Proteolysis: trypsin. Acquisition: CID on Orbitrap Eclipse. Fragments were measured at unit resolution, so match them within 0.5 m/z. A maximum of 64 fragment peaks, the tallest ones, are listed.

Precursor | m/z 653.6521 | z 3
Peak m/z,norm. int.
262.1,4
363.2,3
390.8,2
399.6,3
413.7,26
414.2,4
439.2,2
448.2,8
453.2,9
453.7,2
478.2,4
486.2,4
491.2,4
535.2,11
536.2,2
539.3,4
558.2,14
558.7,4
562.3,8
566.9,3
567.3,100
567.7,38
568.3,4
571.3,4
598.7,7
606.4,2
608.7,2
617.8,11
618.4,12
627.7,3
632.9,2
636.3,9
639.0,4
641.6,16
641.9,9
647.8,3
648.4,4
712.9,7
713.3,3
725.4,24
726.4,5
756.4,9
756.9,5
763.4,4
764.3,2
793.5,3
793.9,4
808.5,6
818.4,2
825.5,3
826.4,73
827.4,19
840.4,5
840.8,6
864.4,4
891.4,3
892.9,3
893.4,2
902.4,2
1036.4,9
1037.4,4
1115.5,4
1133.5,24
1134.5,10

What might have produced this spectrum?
{"(tmtpro)-ADAYTPGDTDLSWSR": "99%"}

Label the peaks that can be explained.
  262.1 y2
  413.7 b5++
  448.2 y3
  535.2 y4
  536.2 y4 isotope
  558.2 y10-H2O++
  562.3 b3
  567.3 y10++
  617.8 y11++
  648.4 y5
  712.9 b11++
  725.4 b4
  726.4 b4 isotope
  756.4 b12++
  763.4 y6
  764.3 y6 isotope
  808.5 b5-H2O
  826.4 b5
  827.4 b5 isotope
  864.4 y7
  892.9 b14++
  1036.4 y9
  1037.4 y9 isotope
  1115.5 y10-H2O
  1133.5 y10
  1134.5 y10 isotope

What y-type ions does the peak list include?
y2, y3, y4, y5, y6, y7, y9, y10 and y11.

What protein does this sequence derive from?
OpcA, an allosteric effector of glucose-6-phosphate dehydrogenase, actinobacterial (KY5_1862, A0A291Q515), residues 165 to 179.

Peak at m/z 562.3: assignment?
At m/z 562.3 the ion is b3, which denotes the first 3 residues (ADA), charge 1+.

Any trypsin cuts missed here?
No missed cleavages.